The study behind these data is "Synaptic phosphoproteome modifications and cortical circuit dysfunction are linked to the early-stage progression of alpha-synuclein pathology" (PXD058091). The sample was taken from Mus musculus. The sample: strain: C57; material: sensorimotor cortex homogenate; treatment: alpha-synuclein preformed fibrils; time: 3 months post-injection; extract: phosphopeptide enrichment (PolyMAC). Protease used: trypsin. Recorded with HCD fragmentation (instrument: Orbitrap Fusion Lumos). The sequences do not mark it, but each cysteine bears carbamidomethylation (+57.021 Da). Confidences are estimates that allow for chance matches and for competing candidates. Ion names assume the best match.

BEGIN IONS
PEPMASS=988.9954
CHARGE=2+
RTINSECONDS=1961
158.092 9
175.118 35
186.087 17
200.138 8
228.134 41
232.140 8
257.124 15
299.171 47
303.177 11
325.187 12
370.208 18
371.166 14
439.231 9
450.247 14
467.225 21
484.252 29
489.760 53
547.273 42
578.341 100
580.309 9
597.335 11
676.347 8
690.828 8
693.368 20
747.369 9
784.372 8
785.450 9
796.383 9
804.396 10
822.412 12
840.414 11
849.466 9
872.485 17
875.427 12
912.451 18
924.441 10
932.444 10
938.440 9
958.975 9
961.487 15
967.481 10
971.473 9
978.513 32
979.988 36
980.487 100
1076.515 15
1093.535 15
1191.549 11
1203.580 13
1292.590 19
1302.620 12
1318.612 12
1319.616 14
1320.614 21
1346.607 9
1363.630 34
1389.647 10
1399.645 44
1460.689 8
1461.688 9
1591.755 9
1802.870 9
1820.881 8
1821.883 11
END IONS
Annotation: y(1)-NH3 (158.092); y(1) (175.118); internal-NA (186.087); a(2) (200.138); b(2) (228.134); y(2) (232.140); internal-NAA (257.124); b(3) (299.171); y(3) (303.177); b(4) (370.208); internal-NAAN (371.166); y(4) (450.247); b(5)-NH3 (467.225); b(5) (484.252); y(9)²⁺ (547.273); y(5) (578.341); b(6)-NH3 (580.309); b(6) (597.335); y(6)-NH3 (676.347); y(12)²⁺ (690.828); y(6) (693.368); y(13)²⁺ (747.369); y(14)²⁺ (804.396); y(7) (849.466); y(16)²⁺ (875.427); y(17)²⁺ (932.444); y(8)-NH3 (961.487); y(8) (978.513); p-H2O²⁺ (979.988); p-NH3²⁺ (980.487); y(9)-NH3 (1076.515); y(9) (1093.535); y(10)-NH3 (1191.549); y(11)-NH3 (1292.590); y(12)-NH3 (1363.630); b(13) (1399.645); b(17) (1802.870)
Putative peptide: INAANIATDDERDKFAGR (prob. 99%)
Mods: none
Chemical formula: C82H133N27O30
Monoisotopic mass: 1975.9712 Da
Matched intensity: 72%
Bond coverage: 15 of 17
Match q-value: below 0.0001
Organism: Mus musculus
Order taken from the database: A7-D9